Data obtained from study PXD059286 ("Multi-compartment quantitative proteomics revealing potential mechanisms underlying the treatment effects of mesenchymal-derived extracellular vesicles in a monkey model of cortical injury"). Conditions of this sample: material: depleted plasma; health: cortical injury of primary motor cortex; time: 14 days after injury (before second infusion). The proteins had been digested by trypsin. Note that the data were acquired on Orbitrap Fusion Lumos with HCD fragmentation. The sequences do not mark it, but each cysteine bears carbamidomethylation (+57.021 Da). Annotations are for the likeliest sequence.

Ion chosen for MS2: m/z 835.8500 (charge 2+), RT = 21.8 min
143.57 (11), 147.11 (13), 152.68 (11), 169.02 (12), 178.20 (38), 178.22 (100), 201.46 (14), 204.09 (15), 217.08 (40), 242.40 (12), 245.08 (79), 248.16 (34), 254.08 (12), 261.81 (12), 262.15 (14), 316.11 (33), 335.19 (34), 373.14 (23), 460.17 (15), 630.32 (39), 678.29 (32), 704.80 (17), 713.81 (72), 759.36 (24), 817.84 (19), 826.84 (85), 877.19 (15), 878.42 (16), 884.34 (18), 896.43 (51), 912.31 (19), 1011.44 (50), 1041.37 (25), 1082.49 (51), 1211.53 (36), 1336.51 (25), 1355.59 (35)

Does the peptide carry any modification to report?
No, nothing to report.

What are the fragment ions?
y1 = 147.11, y2 = 248.16, y3 = 335.19, y6 = 630.32, y7 = 759.36, y8 = 896.43, y9 = 1011.44, y10 = 1082.49, y11 = 1211.53, y13 = 1355.59, y13++ = 678.29, y14++ = 713.81, b2 = 245.08, b3 = 316.11, b4 = 373.14, b5 = 460.17, b10 = 1041.37, b13 = 1336.51, y8-H2O = 878.42, y14-H2O++ = 704.80, a2 = 217.08, p-H2O++ = 826.84

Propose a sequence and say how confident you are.
* DEAGSEADHEGTHSTK, 0.99

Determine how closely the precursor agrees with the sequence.
+2.3 ppm, based on a calculated m/z of 835.8481.

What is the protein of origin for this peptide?
Fibrinogen alpha chain (EGK_16176, G7MS63), residues 585 to 600; it is shared, with other genes numbering 1.

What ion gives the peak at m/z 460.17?
m/z 460.17 corresponds to b5, i.e. the first 5 residues (DEAGS), charge 1+.